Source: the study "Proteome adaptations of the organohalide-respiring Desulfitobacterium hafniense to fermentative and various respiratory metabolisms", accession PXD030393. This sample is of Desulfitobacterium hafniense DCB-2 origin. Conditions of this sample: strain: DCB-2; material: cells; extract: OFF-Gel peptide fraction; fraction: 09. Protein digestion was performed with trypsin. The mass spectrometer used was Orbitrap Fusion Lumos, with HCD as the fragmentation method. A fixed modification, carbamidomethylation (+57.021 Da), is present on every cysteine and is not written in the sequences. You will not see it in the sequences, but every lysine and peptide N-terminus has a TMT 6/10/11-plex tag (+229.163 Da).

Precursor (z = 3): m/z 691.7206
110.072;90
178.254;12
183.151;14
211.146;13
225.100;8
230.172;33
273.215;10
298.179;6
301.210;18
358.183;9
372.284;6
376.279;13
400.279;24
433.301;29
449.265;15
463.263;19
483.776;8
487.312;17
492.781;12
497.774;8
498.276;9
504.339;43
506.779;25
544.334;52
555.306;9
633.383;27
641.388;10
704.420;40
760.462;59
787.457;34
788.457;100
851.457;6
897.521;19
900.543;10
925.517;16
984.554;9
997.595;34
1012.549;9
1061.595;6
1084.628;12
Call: AVSGPFHSPLM[+15.9949]AEAGK
Certainty: 99%
Calculated monoisotopic mass: 2072.1130 Da
Cleavages seen: 15 of 15
Protein match: Malonyl CoA-acyl carrier protein transacylase (Dhaf_3818, B8FRS4)
Location: 195-210
Organism: Desulfitobacterium hafniense
Neutral mass: 2072.140 Da
Stretches of unproven order: none
Marked peaks: 110.072 H immonium, 183.151 int(PL-CO), 211.146 int(PL), 225.100 int(HS), 230.172 tag ion, 273.215 a1, 298.179 int(SPL), 301.210 b1, 358.183 int(PLM[+15.9949]), 372.284 a2, 376.279 y1, 400.279 b2, 433.301 y2, 463.263 b7²⁺, 487.312 b3, 497.774 b8-H2O²⁺, 498.276 b8-H2O²⁺+i, 504.339 y3, 506.779 b8²⁺, 544.334 b4, 555.306 b9²⁺, 633.383 y4, 641.388 b5, 704.420 y5, 760.462 a6, 787.457 y6-CH4SO, 788.457 b6, 851.457 y6, 897.521 a7, 900.543 y7-CH4SO, 925.517 b7, 984.554 a8, 997.595 y8-CH4SO, 1012.549 b8, 1061.595 y8, 1084.628 y9-CH4SO